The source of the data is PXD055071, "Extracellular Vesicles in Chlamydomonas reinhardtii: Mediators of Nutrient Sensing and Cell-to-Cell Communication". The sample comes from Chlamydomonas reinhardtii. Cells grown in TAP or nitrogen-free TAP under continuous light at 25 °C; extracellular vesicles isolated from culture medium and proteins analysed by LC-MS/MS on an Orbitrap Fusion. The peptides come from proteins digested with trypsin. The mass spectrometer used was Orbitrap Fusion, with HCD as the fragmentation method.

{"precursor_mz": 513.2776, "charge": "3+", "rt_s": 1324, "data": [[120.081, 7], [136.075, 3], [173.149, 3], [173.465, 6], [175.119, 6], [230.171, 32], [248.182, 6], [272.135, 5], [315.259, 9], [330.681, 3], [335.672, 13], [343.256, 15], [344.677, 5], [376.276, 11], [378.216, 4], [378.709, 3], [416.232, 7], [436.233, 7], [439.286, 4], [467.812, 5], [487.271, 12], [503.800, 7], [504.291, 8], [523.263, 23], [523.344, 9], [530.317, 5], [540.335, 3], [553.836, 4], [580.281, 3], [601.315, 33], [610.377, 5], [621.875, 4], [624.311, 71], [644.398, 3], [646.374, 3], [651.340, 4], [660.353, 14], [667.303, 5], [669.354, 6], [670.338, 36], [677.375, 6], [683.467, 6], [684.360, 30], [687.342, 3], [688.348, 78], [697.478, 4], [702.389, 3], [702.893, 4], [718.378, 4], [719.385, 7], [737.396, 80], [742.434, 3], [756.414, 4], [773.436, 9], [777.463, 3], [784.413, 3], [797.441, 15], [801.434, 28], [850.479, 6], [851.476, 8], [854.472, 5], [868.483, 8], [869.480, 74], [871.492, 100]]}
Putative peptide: [TMT6plex]-GEANSIITSFNR, 99%
Share of listed intensity explained: 51%
Bonds covered: 9 of 11
Organism: Chlamydomonas reinhardtii
Measured neutral mass: 1536.811 Da
Order not fixed by the main ion series: G1-E2, F10-N11
Matched peaks: immonium F at 120.081; y_1 at 175.119; tag ion at 230.171; y_2-NH3 at 272.135; b_2 at 416.232; y_3 at 436.233; b_3 at 487.271; y_4 at 523.263; b_4 at 601.315; y_5 at 624.311; a_5 at 660.353; b_5-H2O at 670.338; b_5 at 688.348; y_6-H2O at 719.385; y_6 at 737.396; a_6 at 773.436; b_6 at 801.434; y_7 at 850.479